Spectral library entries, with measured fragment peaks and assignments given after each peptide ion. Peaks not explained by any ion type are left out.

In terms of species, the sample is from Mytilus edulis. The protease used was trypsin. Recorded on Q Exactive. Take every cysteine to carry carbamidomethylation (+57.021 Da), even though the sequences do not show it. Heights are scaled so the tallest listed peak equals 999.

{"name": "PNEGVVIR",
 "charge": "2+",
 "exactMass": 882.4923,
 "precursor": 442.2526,
 "mass": [70.065,72.081,84.045,86.096,87.055,102.055,112.087,129.102,157.096,158.092,175.118,184.107,195.075,212.102,216.097,226.081,244.091,271.175,286.140,288.201,301.112,324.116,341.145,370.240,381.138,387.269,400.182,433.742,486.337,543.359,654.390,672.400,769.414,786.443],
 "relInt": [999,273,127,330,30,78,11,250,11,11,191,64,12,167,16,10,29,33,12,49,27,12,17,11,45,109,11,15,46,161,27,178,42,257],
 "ann": ["imm. P","imm. V","imm. E-H2O","imm. L/I","imm. N","imm. E","imm. R-NH3","int GV-CO","int GV","y1-NH3","y1","a2","b2-NH3","b2","int NE-CO","int NE-H2O","int NE","y2-NH3","int EGV","y2","int NEG","b3-NH3","b3","y3-NH3","b4-NH3","y3","int NEGV","precursor-NH3++","y4","y5","y6-H2O","y6","y7-NH3","y7"]}
Confidence: confident, 99%